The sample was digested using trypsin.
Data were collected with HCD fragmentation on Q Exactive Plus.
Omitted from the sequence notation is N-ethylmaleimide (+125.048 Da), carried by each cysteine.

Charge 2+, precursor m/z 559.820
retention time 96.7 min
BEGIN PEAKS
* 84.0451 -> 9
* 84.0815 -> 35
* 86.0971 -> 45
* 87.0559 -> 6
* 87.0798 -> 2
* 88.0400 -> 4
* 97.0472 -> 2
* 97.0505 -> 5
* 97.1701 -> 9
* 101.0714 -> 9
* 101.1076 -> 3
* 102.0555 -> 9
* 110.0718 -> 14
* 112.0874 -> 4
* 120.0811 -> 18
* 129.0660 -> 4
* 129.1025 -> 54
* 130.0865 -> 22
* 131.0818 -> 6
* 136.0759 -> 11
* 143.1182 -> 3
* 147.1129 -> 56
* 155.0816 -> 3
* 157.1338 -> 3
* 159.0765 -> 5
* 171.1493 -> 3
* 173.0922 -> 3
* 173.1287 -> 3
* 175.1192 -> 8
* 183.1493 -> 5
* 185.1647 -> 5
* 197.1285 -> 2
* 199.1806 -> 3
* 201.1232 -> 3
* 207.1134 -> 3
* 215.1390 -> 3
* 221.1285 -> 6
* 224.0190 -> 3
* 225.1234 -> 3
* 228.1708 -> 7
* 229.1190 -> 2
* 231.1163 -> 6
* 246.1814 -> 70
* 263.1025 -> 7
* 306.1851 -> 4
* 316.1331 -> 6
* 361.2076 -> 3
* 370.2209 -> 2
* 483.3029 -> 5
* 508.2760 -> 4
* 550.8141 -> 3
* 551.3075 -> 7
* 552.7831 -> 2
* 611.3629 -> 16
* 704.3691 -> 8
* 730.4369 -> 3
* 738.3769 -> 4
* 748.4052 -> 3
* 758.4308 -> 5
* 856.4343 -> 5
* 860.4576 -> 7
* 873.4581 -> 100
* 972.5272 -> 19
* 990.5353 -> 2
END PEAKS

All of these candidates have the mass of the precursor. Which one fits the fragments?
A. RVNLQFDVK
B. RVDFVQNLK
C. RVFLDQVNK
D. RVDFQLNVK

A

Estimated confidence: near certain, 99%
Fragment assignments:
- 84.0451: Q-NH3 immonium
- 84.0815: K-NH3 immonium
- 86.0971: L/I immonium
- 87.0559: N immonium
- 88.0400: D immonium
- 101.0714: Q immonium
- 101.1076: K immonium
- 112.0874: R-NH3 immonium
- 120.0811: F immonium
- 129.1025: y1-H2O+
- 130.0865: y1-NH3+
- 147.1129: y1+
- 228.1708: y2-H2O+
- 246.1814: y2+
- 263.1025: internal FD
- 306.1851: b5++
- 361.2076: y3+
- 370.2209: b3+
- 483.3029: b4+
- 508.2760: y4+
- 550.8141: precursor-H2O++
- 551.3075: precursor-NH3++
- 611.3629: b5+
- 730.4369: a6+
- 758.4308: b6+
- 856.4343: b7-NH3+
- 873.4581: b7+
- 972.5272: b8+